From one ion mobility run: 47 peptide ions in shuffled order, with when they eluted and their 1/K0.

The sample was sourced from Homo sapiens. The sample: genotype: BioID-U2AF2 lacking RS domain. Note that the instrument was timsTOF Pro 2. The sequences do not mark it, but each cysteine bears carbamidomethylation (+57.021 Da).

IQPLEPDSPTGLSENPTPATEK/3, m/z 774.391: 62.8 min, 1/K0 0.970
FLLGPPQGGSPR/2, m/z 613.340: 60.0 min, 1/K0 0.960
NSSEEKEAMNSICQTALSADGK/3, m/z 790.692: 59.2 min, 1/K0 1.048
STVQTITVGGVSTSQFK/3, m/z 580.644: 64.2 min, 1/K0 0.924
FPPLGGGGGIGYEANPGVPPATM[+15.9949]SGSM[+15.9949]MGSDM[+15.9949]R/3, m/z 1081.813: 76.1 min, 1/K0 1.063
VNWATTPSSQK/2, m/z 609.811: 39.0 min, 1/K0 0.944
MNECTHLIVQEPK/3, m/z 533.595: 46.2 min, 1/K0 0.899
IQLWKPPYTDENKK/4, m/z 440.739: 54.7 min, 1/K0 0.769
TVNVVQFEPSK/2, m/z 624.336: 56.9 min, 1/K0 0.947
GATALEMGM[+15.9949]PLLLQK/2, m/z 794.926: 75.5 min, 1/K0 1.066
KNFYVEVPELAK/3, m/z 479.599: 64.5 min, 1/K0 0.836
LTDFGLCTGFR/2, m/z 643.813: 71.8 min, 1/K0 0.968
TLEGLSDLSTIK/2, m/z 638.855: 69.7 min, 1/K0 0.975
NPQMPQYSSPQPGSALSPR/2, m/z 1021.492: 58.5 min, 1/K0 1.195
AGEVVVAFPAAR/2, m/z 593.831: 62.4 min, 1/K0 0.914
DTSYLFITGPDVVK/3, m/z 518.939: 83.8 min, 1/K0 0.867
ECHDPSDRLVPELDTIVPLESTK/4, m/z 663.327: 81.5 min, 1/K0 0.911
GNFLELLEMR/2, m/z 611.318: 93.1 min, 1/K0 0.938
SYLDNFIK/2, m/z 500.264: 69.7 min, 1/K0 0.867
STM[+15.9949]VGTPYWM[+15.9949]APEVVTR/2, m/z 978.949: 70.8 min, 1/K0 1.166
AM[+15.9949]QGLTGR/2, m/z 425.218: 14.1 min, 1/K0 0.764
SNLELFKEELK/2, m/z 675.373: 61.3 min, 1/K0 1.045
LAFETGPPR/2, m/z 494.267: 50.1 min, 1/K0 0.861
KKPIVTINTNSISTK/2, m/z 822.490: 41.2 min, 1/K0 1.092
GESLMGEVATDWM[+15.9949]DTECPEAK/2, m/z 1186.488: 80.1 min, 1/K0 1.258
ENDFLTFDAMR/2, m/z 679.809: 78.3 min, 1/K0 0.974
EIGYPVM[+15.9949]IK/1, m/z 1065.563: 58.3 min, 1/K0 1.353
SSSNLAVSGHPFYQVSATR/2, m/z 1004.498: 56.7 min, 1/K0 1.266
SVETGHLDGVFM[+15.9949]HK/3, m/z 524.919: 45.2 min, 1/K0 0.850
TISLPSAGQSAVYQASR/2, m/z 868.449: 62.0 min, 1/K0 1.101
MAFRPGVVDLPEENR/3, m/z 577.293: 63.2 min, 1/K0 0.852
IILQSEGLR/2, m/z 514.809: 53.7 min, 1/K0 0.890
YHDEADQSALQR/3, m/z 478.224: 29.5 min, 1/K0 0.799
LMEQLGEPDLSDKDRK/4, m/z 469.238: 50.1 min, 1/K0 0.767
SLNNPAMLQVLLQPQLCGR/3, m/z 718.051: 93.1 min, 1/K0 0.882
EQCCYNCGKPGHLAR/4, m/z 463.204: 26.4 min, 1/K0 0.812
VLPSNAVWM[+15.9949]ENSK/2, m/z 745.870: 55.8 min, 1/K0 1.028
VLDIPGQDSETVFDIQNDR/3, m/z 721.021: 81.3 min, 1/K0 0.953
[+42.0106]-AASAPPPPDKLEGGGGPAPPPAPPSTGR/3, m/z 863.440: 59.7 min, 1/K0 1.104
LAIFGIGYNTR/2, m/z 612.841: 77.9 min, 1/K0 0.964
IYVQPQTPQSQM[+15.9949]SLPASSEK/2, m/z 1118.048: 53.5 min, 1/K0 1.246
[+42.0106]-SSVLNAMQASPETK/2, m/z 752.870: 53.3 min, 1/K0 1.024
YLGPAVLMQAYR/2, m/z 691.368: 78.3 min, 1/K0 0.988
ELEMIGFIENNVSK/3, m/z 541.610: 87.0 min, 1/K0 0.865
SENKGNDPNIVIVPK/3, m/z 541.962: 48.0 min, 1/K0 0.926
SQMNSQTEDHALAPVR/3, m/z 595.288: 38.4 min, 1/K0 0.909
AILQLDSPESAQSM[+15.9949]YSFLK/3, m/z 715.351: 83.2 min, 1/K0 0.915